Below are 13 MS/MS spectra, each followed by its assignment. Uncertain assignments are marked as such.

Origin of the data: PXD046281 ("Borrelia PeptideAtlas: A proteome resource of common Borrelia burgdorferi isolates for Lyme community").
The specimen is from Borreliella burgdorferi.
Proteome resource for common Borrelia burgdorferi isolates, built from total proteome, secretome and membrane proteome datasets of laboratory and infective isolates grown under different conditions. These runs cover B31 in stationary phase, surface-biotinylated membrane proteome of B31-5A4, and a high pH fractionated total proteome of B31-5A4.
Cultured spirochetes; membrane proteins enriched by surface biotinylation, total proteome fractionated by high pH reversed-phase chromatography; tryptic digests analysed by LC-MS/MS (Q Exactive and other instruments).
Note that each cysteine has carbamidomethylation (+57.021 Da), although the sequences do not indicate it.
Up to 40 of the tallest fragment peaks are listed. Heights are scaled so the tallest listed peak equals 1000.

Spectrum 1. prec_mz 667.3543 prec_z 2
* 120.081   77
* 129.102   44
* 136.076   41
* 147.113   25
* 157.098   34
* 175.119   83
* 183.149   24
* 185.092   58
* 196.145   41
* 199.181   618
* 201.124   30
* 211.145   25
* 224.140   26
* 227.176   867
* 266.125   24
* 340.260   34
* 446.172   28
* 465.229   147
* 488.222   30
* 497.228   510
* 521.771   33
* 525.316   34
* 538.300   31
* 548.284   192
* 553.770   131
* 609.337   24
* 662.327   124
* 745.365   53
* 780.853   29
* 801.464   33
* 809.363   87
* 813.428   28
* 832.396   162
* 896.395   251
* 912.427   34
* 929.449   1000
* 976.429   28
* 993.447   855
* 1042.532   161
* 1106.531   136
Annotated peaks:
175.12,y_1 +R
548.28,y_4 +PFE
662.33,y_5 +N
809.36,y_6 +M(ox)
896.40,y_7 +S
993.45,y_8 +P
497.23,y_8++
1106.53,y_9 +L
553.77,y_9++
227.18,b_2 +IL
340.26,b_3 +L
745.37,y_6-CH4SO
832.40,y_7-CH4SO
929.45,y_8-CH4SO
976.43,y_8-NH3
465.23,y_8-CH4SO++
488.22,y_8-H2O++
1042.53,y_9-CH4SO
521.77,y_9-CH4SO++
199.18,a_2
157.10,int PS-CO
183.15,int LP-CO
185.09,int PS
211.15,int LP
446.17,int PSM(ox)N
120.08,immonium F
Top candidate: ILLPSM(ox)NPFER isolated at M+1 - secure, 99%

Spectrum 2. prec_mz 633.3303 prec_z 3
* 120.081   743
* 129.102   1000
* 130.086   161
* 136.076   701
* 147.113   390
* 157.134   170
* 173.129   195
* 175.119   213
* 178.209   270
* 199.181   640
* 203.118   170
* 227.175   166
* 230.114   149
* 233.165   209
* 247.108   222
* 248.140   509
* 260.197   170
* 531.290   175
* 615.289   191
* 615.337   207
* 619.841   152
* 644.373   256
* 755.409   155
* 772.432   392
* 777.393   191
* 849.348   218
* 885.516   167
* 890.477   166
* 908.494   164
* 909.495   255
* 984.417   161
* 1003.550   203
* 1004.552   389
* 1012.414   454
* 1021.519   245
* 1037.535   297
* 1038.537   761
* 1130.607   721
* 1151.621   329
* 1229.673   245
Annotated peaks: no ion series assigned
Top candidate: unknown

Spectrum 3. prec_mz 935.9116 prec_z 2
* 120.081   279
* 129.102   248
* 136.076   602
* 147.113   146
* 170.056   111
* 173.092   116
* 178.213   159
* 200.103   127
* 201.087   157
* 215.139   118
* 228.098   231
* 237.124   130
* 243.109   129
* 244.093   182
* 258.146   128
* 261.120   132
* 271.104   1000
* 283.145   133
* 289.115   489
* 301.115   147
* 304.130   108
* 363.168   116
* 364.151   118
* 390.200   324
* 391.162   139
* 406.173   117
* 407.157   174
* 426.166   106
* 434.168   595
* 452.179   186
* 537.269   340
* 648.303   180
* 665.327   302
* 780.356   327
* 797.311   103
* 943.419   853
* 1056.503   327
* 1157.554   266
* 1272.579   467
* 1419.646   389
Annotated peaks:
147.11,y_1 +K
390.20,y_3 +NE
537.27,y_4 +F
665.33,y_5 +Q
780.36,y_6 +D
943.42,y_7 +Y
1056.50,y_8 +I
1157.55,y_9 +T
1272.58,y_10 +D
1419.65,y_11 +F
129.10,y_1-H2O
258.15,y_2-H2O
648.30,y_5-NH3
215.14,int TI
244.09,int DQ
364.15,int FDT
391.16,int DQF
407.16,int YDQ
426.17,int YFD
120.08,immonium F
136.08,immonium Y
Top candidate: (ac)-SGTYFDTIYDQFNEK isolated at M+1 - secure, 99%

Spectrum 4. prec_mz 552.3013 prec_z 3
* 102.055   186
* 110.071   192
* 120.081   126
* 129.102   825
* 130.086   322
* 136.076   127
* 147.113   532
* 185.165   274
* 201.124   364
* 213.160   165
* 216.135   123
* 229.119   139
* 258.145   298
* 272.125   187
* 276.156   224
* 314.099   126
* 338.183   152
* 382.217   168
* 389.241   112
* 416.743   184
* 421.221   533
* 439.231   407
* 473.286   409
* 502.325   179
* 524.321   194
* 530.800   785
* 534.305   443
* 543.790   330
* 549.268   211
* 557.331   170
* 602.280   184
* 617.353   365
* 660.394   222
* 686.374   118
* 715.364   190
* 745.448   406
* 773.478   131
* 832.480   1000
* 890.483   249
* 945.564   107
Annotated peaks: no ion series assigned
Top candidate: none found

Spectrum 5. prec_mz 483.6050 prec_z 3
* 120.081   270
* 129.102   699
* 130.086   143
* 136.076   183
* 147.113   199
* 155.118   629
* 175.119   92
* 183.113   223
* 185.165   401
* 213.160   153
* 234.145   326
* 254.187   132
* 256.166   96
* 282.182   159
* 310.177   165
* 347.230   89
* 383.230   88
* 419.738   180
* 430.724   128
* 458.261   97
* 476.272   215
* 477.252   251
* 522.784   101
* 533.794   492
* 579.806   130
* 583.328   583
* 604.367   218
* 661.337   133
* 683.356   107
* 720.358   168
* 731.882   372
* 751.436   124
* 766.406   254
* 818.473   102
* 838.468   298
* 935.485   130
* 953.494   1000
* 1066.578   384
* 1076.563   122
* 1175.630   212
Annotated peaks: no ion series assigned
Top candidate: no confident match

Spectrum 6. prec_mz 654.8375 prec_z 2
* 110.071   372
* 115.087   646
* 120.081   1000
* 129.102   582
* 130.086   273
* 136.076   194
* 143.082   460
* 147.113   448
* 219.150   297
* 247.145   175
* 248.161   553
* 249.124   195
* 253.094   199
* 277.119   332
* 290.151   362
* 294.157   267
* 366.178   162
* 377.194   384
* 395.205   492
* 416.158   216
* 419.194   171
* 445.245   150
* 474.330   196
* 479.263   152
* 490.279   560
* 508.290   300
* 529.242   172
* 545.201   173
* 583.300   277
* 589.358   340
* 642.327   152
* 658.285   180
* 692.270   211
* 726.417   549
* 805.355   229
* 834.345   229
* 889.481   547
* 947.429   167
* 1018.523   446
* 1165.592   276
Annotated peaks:
147.11,y_1 +K
248.16,y_2 +T
474.33,y_4 +LL
589.36,y_5 +D
726.42,y_6 +H
889.48,y_7 +Y
445.25,y_7++
1018.52,y_8 +E
1165.59,y_9 +F
583.30,y_9++
129.10,y_1-H2O
130.09,y_1-NH3
249.12,int FE-CO
253.09,int HD
277.12,int FE
366.18,int HDL
416.16,int YHD
479.26,int HDLL
529.24,int YHDL
545.20,int EYHD
110.07,immonium H
120.08,immonium F
136.08,immonium Y
Top candidate: (ac)-VFEYHDLLTK isolated at M+2 - probable, 90%

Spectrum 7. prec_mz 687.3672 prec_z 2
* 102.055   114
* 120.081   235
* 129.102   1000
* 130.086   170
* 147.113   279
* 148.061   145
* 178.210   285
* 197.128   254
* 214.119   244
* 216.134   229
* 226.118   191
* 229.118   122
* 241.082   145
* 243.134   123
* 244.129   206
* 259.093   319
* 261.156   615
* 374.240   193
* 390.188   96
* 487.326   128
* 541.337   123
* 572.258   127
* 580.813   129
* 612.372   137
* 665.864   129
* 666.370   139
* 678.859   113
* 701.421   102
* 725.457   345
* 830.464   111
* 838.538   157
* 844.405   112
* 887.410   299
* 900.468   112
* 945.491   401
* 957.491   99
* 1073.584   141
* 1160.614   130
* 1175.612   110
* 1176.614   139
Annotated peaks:
147.11,y_1 +K
261.16,y_2 +N
374.24,y_3 +L
487.33,y_4 +L
701.42,y_6 +VD
830.46,y_7 +E
945.49,y_8 +D
1073.58,y_9 +K
1160.61,y_10 +S
580.81,y_10++
129.10,y_1-H2O
130.09,y_1-NH3
244.13,y_2-NH3
102.06,immonium E
Top candidate: (ac)-GLSKDEVDLLNK isolated at M+1 - probable, 90%

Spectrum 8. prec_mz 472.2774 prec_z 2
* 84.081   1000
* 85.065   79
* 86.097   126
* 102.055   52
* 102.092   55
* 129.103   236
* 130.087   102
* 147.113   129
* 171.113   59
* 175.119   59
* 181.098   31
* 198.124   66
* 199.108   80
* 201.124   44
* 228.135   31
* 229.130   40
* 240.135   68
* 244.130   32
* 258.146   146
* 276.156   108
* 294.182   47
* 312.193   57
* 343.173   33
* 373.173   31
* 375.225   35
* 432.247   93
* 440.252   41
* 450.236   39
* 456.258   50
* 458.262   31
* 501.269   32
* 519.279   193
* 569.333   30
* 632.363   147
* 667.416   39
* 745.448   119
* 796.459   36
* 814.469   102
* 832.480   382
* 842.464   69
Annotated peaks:
147.11,y_1 +K
276.16,y_2 +E
632.36,y_5 +KIN(deam)
745.45,y_6 +I
199.11,b_2 +TP
312.19,b_3 +I
129.10,y_1-H2O
130.09,y_1-NH3
258.15,y_2-H2O
373.17,y_3-H2O
181.10,b_2-H2O
294.18,b_3-H2O
171.11,a_2
84.08,immonium K-NH3
86.10,immonium L/I
102.06,immonium E
Top candidate: TPIKIN(deam)EK - probable, 90%; or TPIIKN(deam)EK - outside chance, 10%
Two adjacent residues could be the other way round.

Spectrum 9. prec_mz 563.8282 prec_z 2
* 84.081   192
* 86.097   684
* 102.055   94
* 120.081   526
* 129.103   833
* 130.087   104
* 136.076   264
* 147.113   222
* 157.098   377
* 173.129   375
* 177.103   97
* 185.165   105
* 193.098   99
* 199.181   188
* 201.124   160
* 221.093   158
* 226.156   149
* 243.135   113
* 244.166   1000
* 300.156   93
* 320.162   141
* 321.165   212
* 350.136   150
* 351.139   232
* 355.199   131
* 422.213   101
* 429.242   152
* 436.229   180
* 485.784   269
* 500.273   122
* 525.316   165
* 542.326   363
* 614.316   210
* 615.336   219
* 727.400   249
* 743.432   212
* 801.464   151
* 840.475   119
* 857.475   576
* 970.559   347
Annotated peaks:
147.11,y_1 +K
244.17,y_2 +P
615.34,y_5 +ELE
743.43,y_6 +K
857.48,y_7 +N
429.24,y_7++
970.56,y_8 +L
485.78,y_8++
129.10,y_1-H2O
130.09,y_1-NH3
226.16,y_2-H2O
355.20,y_3-H2O
500.27,int KELE
84.08,immonium K-NH3
86.10,immonium L/I
102.06,immonium E
Top candidate: (ac)-ILNKELEPK isolated at M+1 - probable, 90%

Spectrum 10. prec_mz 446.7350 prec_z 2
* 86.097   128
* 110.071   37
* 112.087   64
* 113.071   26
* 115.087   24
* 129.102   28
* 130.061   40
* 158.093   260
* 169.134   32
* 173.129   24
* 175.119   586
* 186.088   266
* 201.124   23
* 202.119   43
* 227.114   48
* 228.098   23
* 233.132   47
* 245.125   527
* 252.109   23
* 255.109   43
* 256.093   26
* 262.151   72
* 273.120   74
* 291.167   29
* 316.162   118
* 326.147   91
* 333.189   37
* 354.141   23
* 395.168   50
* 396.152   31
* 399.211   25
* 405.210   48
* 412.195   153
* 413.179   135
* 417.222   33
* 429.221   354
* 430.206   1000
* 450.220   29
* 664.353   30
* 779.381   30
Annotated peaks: no ion series assigned
Top candidate: unidentified

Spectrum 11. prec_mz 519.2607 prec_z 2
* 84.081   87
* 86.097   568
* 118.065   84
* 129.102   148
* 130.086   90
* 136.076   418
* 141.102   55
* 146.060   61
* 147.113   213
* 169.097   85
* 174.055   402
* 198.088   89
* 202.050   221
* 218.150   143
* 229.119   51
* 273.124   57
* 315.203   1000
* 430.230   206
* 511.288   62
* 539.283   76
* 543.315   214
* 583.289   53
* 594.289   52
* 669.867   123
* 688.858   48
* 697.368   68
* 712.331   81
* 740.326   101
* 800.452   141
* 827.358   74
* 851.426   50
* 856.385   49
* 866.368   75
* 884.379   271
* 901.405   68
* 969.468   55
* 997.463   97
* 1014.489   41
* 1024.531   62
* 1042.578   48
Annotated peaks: no ion series assigned
Top candidate: no reliable match

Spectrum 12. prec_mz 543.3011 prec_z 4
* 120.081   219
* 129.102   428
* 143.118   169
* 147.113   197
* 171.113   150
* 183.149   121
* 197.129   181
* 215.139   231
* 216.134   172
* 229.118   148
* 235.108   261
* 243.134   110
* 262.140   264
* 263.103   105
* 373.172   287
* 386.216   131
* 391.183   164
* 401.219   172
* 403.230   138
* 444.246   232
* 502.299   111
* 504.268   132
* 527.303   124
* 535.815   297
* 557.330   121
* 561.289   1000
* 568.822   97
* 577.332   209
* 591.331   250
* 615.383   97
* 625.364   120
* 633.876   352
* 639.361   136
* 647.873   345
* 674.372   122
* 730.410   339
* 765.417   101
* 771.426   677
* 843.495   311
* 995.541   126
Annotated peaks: no ion series assigned
Top candidate: not identified

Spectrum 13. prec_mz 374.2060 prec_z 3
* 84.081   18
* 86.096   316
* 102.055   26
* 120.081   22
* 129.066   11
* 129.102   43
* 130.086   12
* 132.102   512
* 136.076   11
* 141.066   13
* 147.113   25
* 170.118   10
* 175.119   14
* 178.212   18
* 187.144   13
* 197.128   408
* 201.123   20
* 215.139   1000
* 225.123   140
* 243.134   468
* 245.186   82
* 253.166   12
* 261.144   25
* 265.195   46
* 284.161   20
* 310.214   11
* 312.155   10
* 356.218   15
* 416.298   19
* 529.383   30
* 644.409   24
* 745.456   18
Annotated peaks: no ion series assigned
Top candidate: none found